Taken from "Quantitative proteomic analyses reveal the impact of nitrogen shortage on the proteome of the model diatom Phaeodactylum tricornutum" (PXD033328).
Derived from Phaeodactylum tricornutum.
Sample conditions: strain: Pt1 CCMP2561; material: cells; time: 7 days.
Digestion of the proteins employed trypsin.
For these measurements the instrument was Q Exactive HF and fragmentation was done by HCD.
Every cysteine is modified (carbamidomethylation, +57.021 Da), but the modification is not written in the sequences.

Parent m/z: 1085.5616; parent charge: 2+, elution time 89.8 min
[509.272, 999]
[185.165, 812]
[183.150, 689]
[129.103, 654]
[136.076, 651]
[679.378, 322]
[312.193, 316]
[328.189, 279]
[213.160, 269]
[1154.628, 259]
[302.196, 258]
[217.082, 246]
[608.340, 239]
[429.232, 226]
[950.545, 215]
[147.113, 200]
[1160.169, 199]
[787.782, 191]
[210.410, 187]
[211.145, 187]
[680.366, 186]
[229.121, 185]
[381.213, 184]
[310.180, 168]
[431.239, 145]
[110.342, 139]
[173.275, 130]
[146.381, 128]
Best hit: VIDTPITEM[Oxidation]GFTGLAVGAAYK
P(correct): 0.99
Not ruled out: none in contention
Monoisotopic mass: 2169.1028 Da
Mass error: +2.7 ppm
Cleavages seen: 10 of 20
Taxon: Phaeodactylum tricornutum
Measured neutral mass: 2169.109 Da
Annotated peaks:
* 129.103 = y1-H2O
* 136.076 = immonium Y
* 147.113 = y1
* 183.150 = int. PI-CO
* 185.165 = a2
* 211.145 = int. PI
* 213.160 = b2
* 217.082 = int. DT
* 310.180 = y2
* 312.193 = int. TPI
* 328.189 = b3
* 381.213 = y3
* 429.232 = b4
* 509.272 = y5
* 608.340 = y6
* 679.378 = y7
* 1154.628 = y12